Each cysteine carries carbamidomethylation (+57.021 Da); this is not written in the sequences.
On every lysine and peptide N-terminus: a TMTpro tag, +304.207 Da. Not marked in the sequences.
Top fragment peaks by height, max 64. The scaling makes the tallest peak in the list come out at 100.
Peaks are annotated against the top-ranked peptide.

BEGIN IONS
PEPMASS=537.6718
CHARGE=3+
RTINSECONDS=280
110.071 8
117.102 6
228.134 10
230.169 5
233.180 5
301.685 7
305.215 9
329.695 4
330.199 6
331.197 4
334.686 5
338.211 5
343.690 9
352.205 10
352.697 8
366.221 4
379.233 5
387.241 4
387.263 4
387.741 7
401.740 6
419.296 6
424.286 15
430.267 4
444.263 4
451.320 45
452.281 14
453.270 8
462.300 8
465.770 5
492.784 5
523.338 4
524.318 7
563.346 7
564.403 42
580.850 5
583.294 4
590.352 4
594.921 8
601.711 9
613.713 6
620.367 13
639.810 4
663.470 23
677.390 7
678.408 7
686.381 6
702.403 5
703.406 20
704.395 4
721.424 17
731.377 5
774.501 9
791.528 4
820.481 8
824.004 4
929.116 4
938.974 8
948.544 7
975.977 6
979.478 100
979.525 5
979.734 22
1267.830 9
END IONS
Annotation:
* 451.320 = y1 +K
* 564.403 = y2 +L
* 663.470 = y3 +V
* 791.528 = y4 +Q
* 462.300 = b1 +R[Deamidated]
* 563.346 = b2 +T
* 620.367 = b3 +G
* 721.424 = b4 +T
* 820.481 = b5 +V
* 948.544 = b6 +Q
* 580.850 = b8^2+ +VL
* 774.501 = y4-NH3
* 301.685 = b3-H2O^2+
* 703.406 = b4-H2O
* 704.395 = b4-NH3
* 352.205 = b4-H2O^2+
* 352.697 = b4-NH3^2+
* 401.740 = b5-H2O^2+
* 465.770 = b6-H2O^2+
* 228.134 = int. VQ
* 305.215 = cleaved tag
Suggested sequence: R[Deamidated]TGTVQVLK
Probability correct: 90%
Elemental formula: C59[13C]14H129N15[15N]4O20; Monoisotopic mass: 1610.0012 Da; Explained intensity: 42%; Backbone bonds with an ion: 8 of 8

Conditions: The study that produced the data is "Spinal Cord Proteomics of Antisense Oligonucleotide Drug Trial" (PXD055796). Species of origin: Homo sapiens. The sample was digested using trypsin. Instrument used: Orbitrap Astral. Fragmentation used: HCD.